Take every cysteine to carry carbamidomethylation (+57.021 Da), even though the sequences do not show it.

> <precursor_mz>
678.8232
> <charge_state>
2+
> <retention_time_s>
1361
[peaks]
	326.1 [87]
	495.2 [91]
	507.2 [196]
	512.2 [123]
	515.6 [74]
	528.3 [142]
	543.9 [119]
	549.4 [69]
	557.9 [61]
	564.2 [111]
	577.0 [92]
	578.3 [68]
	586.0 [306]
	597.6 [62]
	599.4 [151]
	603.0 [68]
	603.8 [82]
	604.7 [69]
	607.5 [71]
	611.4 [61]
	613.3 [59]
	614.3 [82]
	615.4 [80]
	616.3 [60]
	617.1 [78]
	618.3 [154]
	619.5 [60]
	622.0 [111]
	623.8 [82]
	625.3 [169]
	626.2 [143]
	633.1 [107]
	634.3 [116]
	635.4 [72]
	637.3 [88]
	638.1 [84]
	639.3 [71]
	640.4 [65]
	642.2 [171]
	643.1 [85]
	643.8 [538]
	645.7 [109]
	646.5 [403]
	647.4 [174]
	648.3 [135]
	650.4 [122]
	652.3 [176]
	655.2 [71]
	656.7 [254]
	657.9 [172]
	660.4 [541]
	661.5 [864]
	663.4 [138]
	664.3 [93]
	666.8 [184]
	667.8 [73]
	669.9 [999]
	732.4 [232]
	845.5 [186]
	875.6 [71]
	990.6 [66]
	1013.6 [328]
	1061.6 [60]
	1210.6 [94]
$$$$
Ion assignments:
  669.9 p-H2O^2
  1013.6 y9
  732.4 y6
  507.2 y9^2
  845.5 y7
  625.3 b6
  618.3 y5
  512.2 b5
  1210.6 b11
  495.2 b5-NH3
  326.1 b3-H2O
Top hit: (+27.99)-NSNPALNDNLEK (confidence 65%); else NS(+27.99)NPALNDNLEK (confidence 15%)

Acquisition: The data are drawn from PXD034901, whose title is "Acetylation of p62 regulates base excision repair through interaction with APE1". Derived from Homo sapiens. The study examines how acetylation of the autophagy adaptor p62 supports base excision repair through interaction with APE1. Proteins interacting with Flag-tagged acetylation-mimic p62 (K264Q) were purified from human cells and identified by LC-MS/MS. Sample conditions: material: cells; genotype: Flag-p62 K264Q (acetylation-mimic) expression; treatment: pull-down bait Flag-p62-K264Q; extract: Flag-M2 affinity purification. Peptides were generated by digestion with trypsin. MS2 spectra: CID, acquired on LTQ Orbitrap Elite. Fragment m/z values are accurate only to about 0.5.